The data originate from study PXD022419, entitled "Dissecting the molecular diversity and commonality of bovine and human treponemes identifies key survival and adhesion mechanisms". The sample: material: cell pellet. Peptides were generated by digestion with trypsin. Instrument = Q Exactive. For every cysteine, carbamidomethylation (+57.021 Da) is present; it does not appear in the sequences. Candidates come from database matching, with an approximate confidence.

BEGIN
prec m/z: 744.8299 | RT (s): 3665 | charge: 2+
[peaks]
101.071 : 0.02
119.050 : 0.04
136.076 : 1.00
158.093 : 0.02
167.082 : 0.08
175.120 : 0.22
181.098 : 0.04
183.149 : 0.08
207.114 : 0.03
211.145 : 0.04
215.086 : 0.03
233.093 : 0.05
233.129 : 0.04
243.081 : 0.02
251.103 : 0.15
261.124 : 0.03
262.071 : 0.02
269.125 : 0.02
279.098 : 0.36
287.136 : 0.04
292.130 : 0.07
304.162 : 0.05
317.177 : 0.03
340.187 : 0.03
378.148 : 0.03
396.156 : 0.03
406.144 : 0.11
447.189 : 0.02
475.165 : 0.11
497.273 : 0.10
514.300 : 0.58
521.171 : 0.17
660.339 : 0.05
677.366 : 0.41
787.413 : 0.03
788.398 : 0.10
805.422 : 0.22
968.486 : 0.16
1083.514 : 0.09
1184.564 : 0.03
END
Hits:
#1 (-17.03)-QMYDYQYPIER, 99%
Calculated mass: 1487.6391 Da | Explained intensity: 90%
Peak labels:
mz,ion
136.076,Imm-Y
514.300,y4
677.366,y5
279.098,internal YD
805.422,y6
175.120,y1
521.171,b4
968.486,y7
251.103,internal YD-CO
406.144,b3
497.273,y4-NH3
788.398,y6-NH3
1083.514,y8
183.149,internal PI-CO
292.130,internal YQ
660.339,y5-NH3
304.162,y2
233.129,internal YP-CO
211.145,internal PI
287.136,y2-NH3
340.187,internal PIE
378.148,a3
261.124,internal YP
215.086,a2
787.413,y6-H2O
243.081,b2
101.071,Imm-Q
158.093,y1-NH3